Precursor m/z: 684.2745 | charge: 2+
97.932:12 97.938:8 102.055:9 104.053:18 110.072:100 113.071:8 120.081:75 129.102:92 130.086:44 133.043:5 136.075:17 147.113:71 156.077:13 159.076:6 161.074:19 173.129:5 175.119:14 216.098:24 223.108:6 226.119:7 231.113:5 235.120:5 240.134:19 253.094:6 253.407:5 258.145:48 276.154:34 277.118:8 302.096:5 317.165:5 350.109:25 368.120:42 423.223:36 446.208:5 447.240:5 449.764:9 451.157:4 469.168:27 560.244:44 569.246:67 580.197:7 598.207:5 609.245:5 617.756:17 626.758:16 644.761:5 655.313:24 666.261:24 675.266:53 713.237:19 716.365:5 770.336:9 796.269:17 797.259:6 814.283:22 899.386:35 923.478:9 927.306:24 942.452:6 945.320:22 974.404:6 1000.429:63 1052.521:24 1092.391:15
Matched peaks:
- y1+ +K, 147.113
- y2+ +E, 276.154
- y3+ +F, 423.223
- y5+ +TM, 655.313
- y6+ +D, 770.336
- y7+ +E, 899.386
- y8+ +T, 1000.429
- y9++ +H, 569.246
- y10++ +D, 626.758
- b3+ +DDH, 368.120
- b4+ +T, 469.168
- b5+ +E, 598.207
- b6+ +D, 713.237
- b7+ +T, 814.283
- b8+ +M, 945.320
- b9+ +F, 1092.391
- y1-H2O+, 129.102
- y1-NH3+, 130.086
- y2-H2O+, 258.145
- y9-H2O++, 560.244
- y10-H2O++, 617.756
- b3-H2O+, 350.109
- b4-H2O+, 451.157
- b5-H2O+, 580.197
- b7-H2O+, 796.269
- b8-H2O+, 927.306
- p-H2O++, 675.266
- int. DH, 253.094
- int. FE, 277.118
- Imm-E, 102.055
- Imm-M, 104.053
- Imm-H, 110.072
- Imm-F, 120.081
Proposed sequence: DDHTEDTMFEK
Reliability: firm, 99%
Monoisotopic mass: 1366.5347 Da
Mass error: -0.2 ppm
Matched intensity: 79%
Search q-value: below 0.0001
Protein's organism: Nematostella vectensis
Neutral mass: 1366.534 Da
Order not shown by the fragments: none

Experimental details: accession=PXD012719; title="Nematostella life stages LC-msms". Species sampled: Nematostella vectensis. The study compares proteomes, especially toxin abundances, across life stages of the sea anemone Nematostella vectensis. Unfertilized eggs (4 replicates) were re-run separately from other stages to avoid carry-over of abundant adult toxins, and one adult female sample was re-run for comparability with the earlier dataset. enzyme=trypsin. Mass spectrometer: Q Exactive. Fragmentation method: HCD.